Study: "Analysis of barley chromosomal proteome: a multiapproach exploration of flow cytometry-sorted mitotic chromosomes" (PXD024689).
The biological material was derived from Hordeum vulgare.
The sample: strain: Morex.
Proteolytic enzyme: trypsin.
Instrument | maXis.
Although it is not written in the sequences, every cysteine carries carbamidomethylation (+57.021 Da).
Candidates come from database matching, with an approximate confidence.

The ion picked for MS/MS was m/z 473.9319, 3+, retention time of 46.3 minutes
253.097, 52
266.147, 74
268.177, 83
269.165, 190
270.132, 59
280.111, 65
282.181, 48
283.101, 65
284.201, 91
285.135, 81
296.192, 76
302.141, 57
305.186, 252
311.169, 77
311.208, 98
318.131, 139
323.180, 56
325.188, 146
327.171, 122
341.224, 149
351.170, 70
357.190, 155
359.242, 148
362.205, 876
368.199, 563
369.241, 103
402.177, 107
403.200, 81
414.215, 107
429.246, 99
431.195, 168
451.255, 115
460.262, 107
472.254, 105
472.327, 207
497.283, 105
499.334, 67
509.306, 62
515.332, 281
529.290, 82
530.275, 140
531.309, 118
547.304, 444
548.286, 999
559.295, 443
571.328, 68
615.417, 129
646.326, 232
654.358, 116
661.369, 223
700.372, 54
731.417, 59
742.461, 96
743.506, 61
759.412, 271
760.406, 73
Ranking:
1) SIKMEGLLWGASK, secure
Monoisotopic mass: 1418.7592 Da | Error: +10.3 ppm | Matched intensity: 41% | Backbone bonds with an ion: 6 of 12 | Taxon: Hordeum vulgare | Precursor neutral mass: 1418.774 Da
Peak labels: 284.201 GLL internal, 305.186 y3, 311.208 b3-H2O, 362.205 y4, 402.177 WGAS internal, 431.195 MEGL internal, 460.262 b4, 472.254 y9-NH3^2, 530.275 y5-H2O, 548.286 y5, 646.326 b6, 661.369 y6, 731.417 a7, 759.412 b7